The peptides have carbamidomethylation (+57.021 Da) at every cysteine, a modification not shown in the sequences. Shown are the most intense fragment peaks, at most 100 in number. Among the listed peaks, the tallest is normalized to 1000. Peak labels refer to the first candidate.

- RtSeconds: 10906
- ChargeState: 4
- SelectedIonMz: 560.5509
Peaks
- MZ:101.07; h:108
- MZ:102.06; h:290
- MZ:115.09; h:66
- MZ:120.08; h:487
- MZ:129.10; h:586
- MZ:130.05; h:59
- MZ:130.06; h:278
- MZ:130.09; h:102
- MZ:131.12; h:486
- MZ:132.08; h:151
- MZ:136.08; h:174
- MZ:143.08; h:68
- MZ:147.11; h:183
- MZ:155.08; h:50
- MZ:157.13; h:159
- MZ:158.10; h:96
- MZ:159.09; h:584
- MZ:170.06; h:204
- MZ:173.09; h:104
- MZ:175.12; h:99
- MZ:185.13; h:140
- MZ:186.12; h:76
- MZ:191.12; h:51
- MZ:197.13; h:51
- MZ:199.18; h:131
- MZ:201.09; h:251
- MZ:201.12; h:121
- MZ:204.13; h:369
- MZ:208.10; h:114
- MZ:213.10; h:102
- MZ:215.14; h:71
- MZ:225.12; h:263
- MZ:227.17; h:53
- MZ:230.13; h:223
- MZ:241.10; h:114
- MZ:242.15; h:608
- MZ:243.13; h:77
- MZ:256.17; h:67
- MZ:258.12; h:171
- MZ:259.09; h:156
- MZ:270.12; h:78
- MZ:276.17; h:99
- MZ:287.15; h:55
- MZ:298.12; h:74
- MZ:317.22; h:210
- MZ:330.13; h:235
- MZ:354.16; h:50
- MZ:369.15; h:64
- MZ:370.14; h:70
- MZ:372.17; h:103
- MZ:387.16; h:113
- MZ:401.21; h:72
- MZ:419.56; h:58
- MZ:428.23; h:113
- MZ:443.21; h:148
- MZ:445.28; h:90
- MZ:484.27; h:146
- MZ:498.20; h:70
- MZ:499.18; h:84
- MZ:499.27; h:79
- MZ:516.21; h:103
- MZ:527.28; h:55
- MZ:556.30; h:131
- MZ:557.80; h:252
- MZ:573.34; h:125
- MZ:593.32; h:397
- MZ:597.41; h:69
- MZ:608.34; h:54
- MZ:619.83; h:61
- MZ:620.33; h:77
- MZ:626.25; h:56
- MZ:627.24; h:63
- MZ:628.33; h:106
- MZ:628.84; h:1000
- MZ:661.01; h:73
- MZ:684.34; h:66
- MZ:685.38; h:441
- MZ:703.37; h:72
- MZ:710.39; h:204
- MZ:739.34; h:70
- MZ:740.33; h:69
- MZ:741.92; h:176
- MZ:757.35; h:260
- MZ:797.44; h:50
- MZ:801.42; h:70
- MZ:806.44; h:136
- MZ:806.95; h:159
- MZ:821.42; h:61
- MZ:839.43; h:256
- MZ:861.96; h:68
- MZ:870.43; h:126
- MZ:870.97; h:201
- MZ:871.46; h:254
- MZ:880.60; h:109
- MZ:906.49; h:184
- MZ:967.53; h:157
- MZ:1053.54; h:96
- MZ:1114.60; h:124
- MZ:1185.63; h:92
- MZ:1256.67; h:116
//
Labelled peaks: y1 (147.11); y2 (204.13); y3 (317.22); y4 (445.28); y5 (573.34); y6 (710.39); y7 (839.43); y8 (967.53); y8++ (484.27); y9 (1114.60); y9++ (557.80); y10 (1185.63); y10++ (593.32); y11 (1256.67); y11++ (628.84); y11+++ (419.56); y12++ (685.38); y13++ (741.92); y14++ (806.44); y15++ (870.97); y16++ (906.49); b2 (242.15); b3 (428.23); b4 (499.27); b6 (757.35); b7 (870.43); y1-H2O (129.10); y1-NH3 (130.09); y2-H2O (186.12); y7-H2O (821.42); y11-H2O++ (619.83); y11-NH3++ (620.33); y14-H2O++ (797.44); y15-H2O++ (861.96); b2-NH3 (225.12); b6-H2O (739.34); b6-NH3 (740.33); int AA-CO (115.09); int AA (143.08); int IA-CO (157.13); int AE-CO (173.09); int IA (185.13); int LI-CO (199.18); int AE (201.09); int EL-CO (215.14); int LI (227.17); int WA-CO (230.13); int EL (243.13); int IAA (256.17); int WA (258.12); int EE (259.09); int FK (276.17); int AEE (330.13); int EEL-H2O (354.16); int WAE-H2O (369.15); int EEL (372.17); int WAE (387.16); int AEEL (443.21); int WAEE (516.21); imm Q (101.07); imm E (102.06); imm F (120.08); imm W (159.09); y14++ isotope (806.95); y15++ isotope (871.46)
Suggested sequence: IQWAEELIAAFKEHQQLGK (0.99)
Chemical formula: C103H159N27O29
Monoisotopic mass: 2238.1797 Da
Precursor error: -2.3 ppm
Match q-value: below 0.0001
Measured neutral mass: 2238.174 Da

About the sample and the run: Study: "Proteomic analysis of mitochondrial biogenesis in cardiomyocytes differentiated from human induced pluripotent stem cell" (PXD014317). The study covers Homo sapiens and Mus musculus. Sample conditions: material: heart; time: adult (90 days); extract: mitochondria-enriched protein extract. Cleavage enzyme: trypsin. MS used: Q Exactive.